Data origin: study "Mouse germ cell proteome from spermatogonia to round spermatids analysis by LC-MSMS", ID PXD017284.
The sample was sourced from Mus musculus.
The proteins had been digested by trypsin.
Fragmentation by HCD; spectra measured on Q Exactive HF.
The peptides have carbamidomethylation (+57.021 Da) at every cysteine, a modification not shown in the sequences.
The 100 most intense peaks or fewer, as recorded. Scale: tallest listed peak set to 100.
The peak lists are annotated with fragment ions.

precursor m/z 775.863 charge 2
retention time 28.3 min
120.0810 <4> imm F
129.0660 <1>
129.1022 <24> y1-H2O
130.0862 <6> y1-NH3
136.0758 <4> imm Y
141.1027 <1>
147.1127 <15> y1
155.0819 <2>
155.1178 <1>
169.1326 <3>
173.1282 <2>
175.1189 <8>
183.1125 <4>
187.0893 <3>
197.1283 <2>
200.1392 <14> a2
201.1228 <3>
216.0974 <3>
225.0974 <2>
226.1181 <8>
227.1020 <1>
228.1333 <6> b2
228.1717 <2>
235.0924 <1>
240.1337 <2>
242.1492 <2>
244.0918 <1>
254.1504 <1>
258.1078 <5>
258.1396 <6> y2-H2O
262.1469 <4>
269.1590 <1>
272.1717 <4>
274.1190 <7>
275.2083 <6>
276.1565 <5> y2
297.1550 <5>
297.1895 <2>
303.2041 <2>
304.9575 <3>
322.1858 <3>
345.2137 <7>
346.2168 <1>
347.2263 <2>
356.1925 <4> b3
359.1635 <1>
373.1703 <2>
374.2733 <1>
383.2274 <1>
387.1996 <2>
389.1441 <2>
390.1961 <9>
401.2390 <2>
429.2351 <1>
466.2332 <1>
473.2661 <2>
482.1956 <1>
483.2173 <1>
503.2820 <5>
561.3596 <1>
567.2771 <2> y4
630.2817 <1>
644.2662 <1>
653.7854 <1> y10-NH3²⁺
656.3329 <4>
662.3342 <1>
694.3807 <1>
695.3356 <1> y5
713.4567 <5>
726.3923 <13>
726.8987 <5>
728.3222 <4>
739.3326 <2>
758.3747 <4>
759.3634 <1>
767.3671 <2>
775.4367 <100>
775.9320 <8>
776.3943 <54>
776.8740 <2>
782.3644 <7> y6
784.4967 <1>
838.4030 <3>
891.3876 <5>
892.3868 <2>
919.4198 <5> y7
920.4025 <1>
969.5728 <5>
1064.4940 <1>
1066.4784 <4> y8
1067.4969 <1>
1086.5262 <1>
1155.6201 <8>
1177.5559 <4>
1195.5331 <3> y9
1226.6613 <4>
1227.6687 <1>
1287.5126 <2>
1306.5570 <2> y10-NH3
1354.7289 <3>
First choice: NLQEFHSQYQEK [almost certain]
Modified residues: none; Chemical formula: C68H99N19O23; Theoretical neutral mass: 1549.7161 Da; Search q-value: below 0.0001; Precursor neutral mass: 1549.711 Da
Probably mixed in: VPGAAGEGQAPELVKK [z=2] - b2 197.1283, b3 254.1504, y2 275.2083, y3 374.2733, y6 713.4567, b9 767.3671, b10 838.4030, y9 969.5728, b12 1064.4940, y14 1354.7289